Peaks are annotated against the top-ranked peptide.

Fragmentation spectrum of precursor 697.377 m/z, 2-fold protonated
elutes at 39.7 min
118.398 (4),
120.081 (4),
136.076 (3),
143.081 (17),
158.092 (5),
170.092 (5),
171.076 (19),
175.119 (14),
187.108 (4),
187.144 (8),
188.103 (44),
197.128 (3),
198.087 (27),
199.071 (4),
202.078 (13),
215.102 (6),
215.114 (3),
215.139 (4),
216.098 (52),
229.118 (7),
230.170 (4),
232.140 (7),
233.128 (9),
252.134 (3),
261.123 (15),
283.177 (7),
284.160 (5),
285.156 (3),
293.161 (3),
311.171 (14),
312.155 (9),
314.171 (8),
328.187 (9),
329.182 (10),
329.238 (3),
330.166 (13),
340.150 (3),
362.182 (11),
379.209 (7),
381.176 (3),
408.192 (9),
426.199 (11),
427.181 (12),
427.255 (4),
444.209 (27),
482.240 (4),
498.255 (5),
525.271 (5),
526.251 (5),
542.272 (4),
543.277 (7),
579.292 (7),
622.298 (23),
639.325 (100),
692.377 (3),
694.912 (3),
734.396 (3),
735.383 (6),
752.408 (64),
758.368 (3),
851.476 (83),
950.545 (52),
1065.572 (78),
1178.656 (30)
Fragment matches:
* 175.12 = y1 +R
* 232.14 = y2 +G
* 379.21 = y3 +F
* 542.27 = y4 +Y
* 639.33 = y5 +P
* 752.41 = y6 +L
* 851.48 = y7 +V
* 950.55 = y8 +V
* 1065.57 = y9 +D
* 1178.66 = y10 +L
* 216.10 = b2 +NT
* 329.18 = b3 +L
* 444.21 = b4 +D
* 543.28 = b5 +V
* 158.09 = y1-NH3
* 215.11 = y2-NH3
* 362.18 = y3-NH3
* 622.30 = y5-NH3
* 735.38 = y6-NH3
* 198.09 = b2-H2O
* 199.07 = b2-NH3
* 311.17 = b3-H2O
* 312.16 = b3-NH3
* 426.20 = b4-H2O
* 427.18 = b4-NH3
* 525.27 = b5-H2O
* 526.25 = b5-NH3
* 188.10 = a2
* 187.11 = int DV-CO
* 187.14 = int TL-CO
* 197.13 = int TL-H2O
* 215.10 = int DV
* 215.14 = int TL
* 229.12 = int LD
* 233.13 = int PY-CO
* 261.12 = int PY
* 314.17 = int DVV
* 328.19 = int LDV
* 330.17 = int TLD
* 408.19 = int PYF
* 427.26 = int LDVV
* 120.08 = Imm-F
* 136.08 = Imm-Y
Match: NTLDVVLPYFGR
Certainty: 0.99
Elemental formula: C65H100N16O18
Calculated mass: 1392.7402 Da
Bond coverage: 10 of 11
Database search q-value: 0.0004
Measured neutral mass: 1392.739 Da

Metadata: Taxon: Chryseobacterium sp. P567. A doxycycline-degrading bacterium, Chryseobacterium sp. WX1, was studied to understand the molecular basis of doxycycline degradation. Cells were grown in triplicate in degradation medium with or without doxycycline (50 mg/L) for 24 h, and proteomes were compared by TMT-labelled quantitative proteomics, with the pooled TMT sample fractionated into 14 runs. Experimental condition: strain: WX1; material: cells; time: 24 h; medium: doxycycline degradation medium. The digesting enzyme was trypsin. For these measurements the instrument was Orbitrap Exploris 480 and fragmentation was done by HCD.